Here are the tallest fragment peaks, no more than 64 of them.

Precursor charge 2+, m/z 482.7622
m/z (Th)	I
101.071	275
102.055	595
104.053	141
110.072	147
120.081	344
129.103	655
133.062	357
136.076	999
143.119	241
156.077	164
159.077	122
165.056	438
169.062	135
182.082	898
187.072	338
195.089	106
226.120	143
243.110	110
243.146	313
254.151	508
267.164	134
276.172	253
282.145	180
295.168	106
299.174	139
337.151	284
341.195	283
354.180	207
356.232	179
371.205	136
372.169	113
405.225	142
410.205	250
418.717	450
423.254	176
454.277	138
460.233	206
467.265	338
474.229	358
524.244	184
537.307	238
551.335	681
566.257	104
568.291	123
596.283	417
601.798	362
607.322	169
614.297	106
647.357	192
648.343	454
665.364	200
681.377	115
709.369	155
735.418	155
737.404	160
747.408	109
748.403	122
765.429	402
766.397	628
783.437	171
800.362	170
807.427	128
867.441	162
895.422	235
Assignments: 182.082 = y1 +Y, 295.168 = y2 +L, 537.307 = y4 +NK, 665.364 = y5 +Q, 187.072 = b2 +EG, 783.437 = b7, 648.343 = y5-NH3, 169.062 = b2-H2O, 282.145 = b3-H2O, 410.205 = b4-H2O, 524.244 = b5-H2O, 765.429 = b7-H2O, 102.055 = a1, 159.077 = a2, 299.174 = internal GIQ, 356.232 = internal NKL, 371.205 = internal QNK, 101.071 = imm Q, 136.076 = imm Y
Peptide call: EGIQNKLY
Match confidence: 99%
Runners-up: none close
Mods: none
Theoretical neutral mass: 963.5025 Da
Error: +7.6 ppm
Cleavages seen: 5 of 7
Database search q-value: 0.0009
Precursor neutral mass: 963.510 Da
Specificity: one end was not made by the enzyme

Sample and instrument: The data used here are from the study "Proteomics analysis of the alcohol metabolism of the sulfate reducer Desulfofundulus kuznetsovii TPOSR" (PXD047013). The sample analysed here came from Desulfofundulus sp. TPOSR. Recorded for this sample: strain: TPOSR (DSM 110707); genome: GCF_011393055.1; material: cells; treatment: methanol (20 mM) as electron donor; time: mid-exponential phase. The enzyme used for digestion was trypsin. Instrument: Orbitrap Exploris 480 (fragmentation by HCD).